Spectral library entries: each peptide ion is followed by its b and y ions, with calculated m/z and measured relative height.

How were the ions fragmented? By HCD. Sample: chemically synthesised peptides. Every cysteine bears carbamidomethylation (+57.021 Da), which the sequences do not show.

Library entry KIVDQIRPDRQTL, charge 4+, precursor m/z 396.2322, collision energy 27
<peaks>
132.102/22 = y1
242.186/8 = b2
316.672/3 = y5^2
341.255/7 = b3
443.249/15 = y7^2
450.593/6 = b11^3
456.282/8 = b4
484.276/21 = b12^3
485.276/3 = y12^3
499.791/29 = y8^2
563.820/9 = y9^2
611.357/3 = b10^2
621.333/100 = y10^2
675.386/10 = b11^2
729.389/3 = y6
</peaks>

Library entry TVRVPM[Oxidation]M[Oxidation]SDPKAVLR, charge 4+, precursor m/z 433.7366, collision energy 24
<peaks>
201.123/4 = b2
277.176/1 = b5^2
293.705/2 = y5^2
342.232/100 = y6^2
350.694/4 = b6^2
357.224/4 = b3
387.271/1 = y3
424.212/4 = b7^2
426.218/1 = y11^3
456.293/11 = b4
458.309/13 = y4
467.728/1 = b8^2
511.274/20 = y13^3
516.779/2 = y9^2
525.241/12 = b9^2
544.297/7 = y14^3
586.404/4 = y5
700.381/3 = b6
</peaks>

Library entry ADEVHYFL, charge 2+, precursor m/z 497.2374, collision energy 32
<peaks>
132.102/100 = y1
187.071/65 = b2
279.170/19 = y2
316.114/19 = b3
415.182/4 = b4
442.234/6 = y3
552.241/48 = b5
579.293/42 = y4
678.361/16 = y5
715.305/53 = b6
807.404/20 = y6
862.373/14 = b7
922.430/27 = y7
</peaks>

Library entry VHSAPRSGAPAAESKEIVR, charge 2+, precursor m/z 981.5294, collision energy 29
<peaks>
175.119/100 = y1
237.135/50 = b2
274.187/15 = y2
324.167/25 = b3
387.271/54 = y3
395.204/17 = b4
648.358/28 = b6
731.441/92 = y6
735.390/15 = b7
784.431/52 = y15^2
788.397/51 = b16^2
819.950/24 = y16^2
844.939/56 = b17^2
863.466/50 = y17^2
894.474/42 = b18^2
931.995/16 = y18^2
960.501/80 = b10
1099.611/34 = y10
1227.669/26 = y12
1231.618/65 = b13
1314.701/30 = y13
1575.787/19 = b16
1787.940/34 = b18
</peaks>

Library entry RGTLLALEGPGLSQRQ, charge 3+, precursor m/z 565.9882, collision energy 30
<peaks>
147.076/19 = y1
271.176/2 = b5^2
303.178/8 = y2
306.695/12 = b6^2
316.180/2 = y5^2
363.237/9 = b7^2
393.217/94 = y7^2
421.728/37 = y8^2
427.758/6 = b8^2
428.262/10 = b4
431.236/15 = y3
456.269/5 = b9^2
486.249/3 = y9^2
518.268/74 = y4
533.306/1 = b11^2
541.346/24 = b5
542.791/1 = y10^2
612.383/100 = b6
631.352/19 = y5
688.374/35 = y6
725.467/51 = b7
775.444/4 = b15^2
785.426/55 = y7
842.448/46 = y8
854.509/42 = b8
911.531/44 = b9
971.490/15 = y9
1065.605/10 = b11
1084.575/2 = y10
</peaks>

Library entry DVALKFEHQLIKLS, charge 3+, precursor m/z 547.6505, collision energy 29
<peaks>
106.050/15 = y1
110.071/6 = imm H
215.103/42 = b2
219.134/20 = y2
286.140/28 = b3
347.229/22 = y3
351.231/4 = y6^2
399.224/5 = b4
419.761/9 = y7^2
460.313/10 = y4
470.748/15 = b8^2
484.282/6 = y8^2
527.319/2 = b5
534.777/25 = b9^2
557.816/15 = y9^2
573.397/12 = y5
591.319/14 = b10^2
621.864/32 = y10^2
647.861/9 = b11^2
678.406/30 = y11^2
701.456/9 = y6
711.909/11 = b12^2
713.924/100 = y12^2
768.451/6 = b13^2
803.430/9 = b7
940.489/7 = b8
967.557/5 = y8
</peaks>

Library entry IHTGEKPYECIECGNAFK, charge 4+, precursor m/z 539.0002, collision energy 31
<peaks>
147.113/25 = y1
183.113/4 = y3^2
240.134/4 = y4^2
251.150/57 = b2
255.141/3 = b7^3
294.181/21 = y2
348.660/13 = y6^2
352.198/11 = b3
365.218/17 = y3
409.219/6 = b4
463.740/6 = b8^2
479.261/13 = y4
528.261/37 = b9^2
536.283/57 = y5
538.262/14 = b5
608.277/100 = b10^2
664.819/21 = b11^2
666.357/9 = b6
680.637/3 = y17^3
696.313/99 = y6
729.340/13 = b12^2
809.355/5 = b13^2
825.356/28 = y7
1055.516/5 = b9
</peaks>

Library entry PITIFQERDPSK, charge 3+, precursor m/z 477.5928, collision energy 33
<peaks>
147.113/31 = y1
211.144/37 = b2
234.145/29 = y2
312.192/14 = b3
331.198/100 = y3
425.276/4 = b4
430.217/3 = y7^2
446.225/2 = y4
503.751/26 = y8^2
550.790/9 = b9^2
560.293/14 = y9^2
602.326/9 = y5
610.817/59 = y10^2
667.359/19 = y11^2
731.368/9 = y6
859.427/14 = y7
1006.495/39 = y8
1119.579/4 = y9
1220.627/2 = y10
</peaks>

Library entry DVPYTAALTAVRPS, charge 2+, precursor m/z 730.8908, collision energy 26
<peaks>
203.103/12 = y2
215.103/5 = b2
312.155/3 = b3
359.204/12 = y3
458.272/8 = y4
529.309/11 = y5
576.266/3 = b5
623.843/100 = y12^2
630.357/24 = y6
647.304/2 = b6
718.341/4 = b7
743.441/14 = y7
814.478/16 = y8
831.425/2 = b8
885.515/13 = y9
932.472/1 = b9
986.563/15 = y10
1149.626/4 = y11
1246.679/7 = y12
1258.679/4 = b12
</peaks>

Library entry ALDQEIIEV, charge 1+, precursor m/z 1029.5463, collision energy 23
<peaks>
247.129/2 = y2
300.155/3 = b3
428.214/6 = b4
557.257/51 = b5
670.341/100 = b6
783.425/72 = b7
912.467/43 = b8
</peaks>

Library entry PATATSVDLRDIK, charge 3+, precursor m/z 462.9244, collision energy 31
<peaks>
147.113/40 = y1
169.097/45 = b2
260.197/100 = y2
270.145/17 = b3
322.708/33 = y5^2
341.182/9 = b4
375.224/2 = y3
429.756/2 = y7^2
442.230/5 = b5
473.272/7 = y8^2
523.796/21 = y9^2
529.262/3 = b6
531.325/4 = y4
559.314/17 = y10^2
564.288/22 = b11^2
609.838/39 = y11^2
644.409/15 = y5
645.357/29 = y12^2
743.357/4 = b8
759.436/20 = y6
945.536/14 = y8
1046.584/11 = y9
1117.621/4 = y10
</peaks>

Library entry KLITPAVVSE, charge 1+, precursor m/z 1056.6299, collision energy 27
<peaks>
235.092/3 = y2
242.186/1 = b2
334.161/2 = y3
355.270/8 = b3
433.229/4 = y4
456.318/42 = b4
553.371/4 = b5
601.319/100 = y6
624.408/20 = b6
702.367/31 = y7
723.476/75 = b7
815.451/4 = y8
822.545/78 = b8
909.577/23 = b9
928.535/3 = y9
</peaks>

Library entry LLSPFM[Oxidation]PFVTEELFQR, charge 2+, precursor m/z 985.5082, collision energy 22
<peaks>
175.119/3 = y1
227.175/3 = b2
314.207/5 = b3
450.246/5 = y3
705.364/21 = b6
706.848/3 = y11^2
828.908/100 = y13^2
872.424/63 = y14^2
922.463/11 = y7
1021.531/3 = y8
1048.554/5 = b9
1265.652/29 = y10
</peaks>